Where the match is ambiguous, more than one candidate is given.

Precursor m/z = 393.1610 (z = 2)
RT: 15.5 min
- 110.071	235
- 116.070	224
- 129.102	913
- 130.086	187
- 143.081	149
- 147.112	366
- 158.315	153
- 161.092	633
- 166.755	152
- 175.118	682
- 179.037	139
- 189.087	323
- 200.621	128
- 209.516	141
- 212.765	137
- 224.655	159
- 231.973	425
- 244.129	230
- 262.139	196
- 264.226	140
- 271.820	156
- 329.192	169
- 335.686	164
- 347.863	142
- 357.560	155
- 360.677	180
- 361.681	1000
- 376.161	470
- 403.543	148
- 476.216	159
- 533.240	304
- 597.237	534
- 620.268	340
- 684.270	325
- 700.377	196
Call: TSGM(+15.99)MDK (tentative, 50%); or TSGMM(+15.99)DK (tentative, 50%)
Observed mass: 784.307 Da
Assignments, taking the likeliest candidate: 147.112 [y(1)]; 262.139 [y(2)]; 597.237 [y(5)]; 684.270 [y(6)]; 189.087 [b(2)]; 129.102 [y(1)-H2O]; 130.086 [y(1)-NH3]; 244.129 [y(2)-H2O]; 476.216 [y(4)-CH4SO]; 533.240 [y(5)-CH4SO]; 620.268 [y(6)-CH4SO]; 161.092 [a(2)]

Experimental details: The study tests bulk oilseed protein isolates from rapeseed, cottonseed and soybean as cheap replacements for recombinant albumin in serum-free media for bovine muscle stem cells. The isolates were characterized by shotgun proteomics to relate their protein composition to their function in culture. Alkaline extraction (pH 12.5), acid precipitation (pH 4.5), resolubilization at pH 7.2, 3 kDa ultrafiltration; DTT/IAA, S-trap trypsin digestion; nanoLC C18 100-min gradient, Orbitrap Exploris 480 DDA. Conditions of this sample: organism: Brassica napus; material: rapeseed protein isolate; extract: alkaline extraction, acid precipitation, soluble at pH 7.2, ultrafiltration 3 kDa. Proteolysis: trypsin. Acquired on Orbitrap Exploris 480 with HCD.